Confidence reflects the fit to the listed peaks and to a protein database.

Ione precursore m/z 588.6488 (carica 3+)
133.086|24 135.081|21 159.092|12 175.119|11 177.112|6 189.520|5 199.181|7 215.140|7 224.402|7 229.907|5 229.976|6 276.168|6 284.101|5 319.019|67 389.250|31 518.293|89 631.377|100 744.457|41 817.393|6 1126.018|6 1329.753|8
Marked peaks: 175.119 (y1), 276.168 (y2), 389.250 (y3), 518.293 (y4), 631.377 (y5), 744.457 (y6), 284.101 (b2-NH3), 215.140 (IT internal), 159.092 (W immonium)
Leading candidate: WNTGVLDSFLIEITR [probable]
Mods: none
Chemical formula: C81H126N20O24
Monoisotopic mass: 1762.9254 Da
Mass error: -0.5 ppm
Bonds covered: 6 of 14
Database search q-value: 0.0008
Residues the ladder does not order: W1-F9

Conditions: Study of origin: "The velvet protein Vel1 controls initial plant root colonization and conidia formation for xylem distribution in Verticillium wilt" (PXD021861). The sample was taken from Verticillium dahliae JR2. Sample details: strain: JR2; material: mycelium; medium: potato dextrose medium; time: 72 h growth; extract: GFP-Trap affinity pull-down. Digestion enzyme: trypsin. Recorded on Q Exactive HF. Charge deconvolution was applied to those fragments whose charge was readable.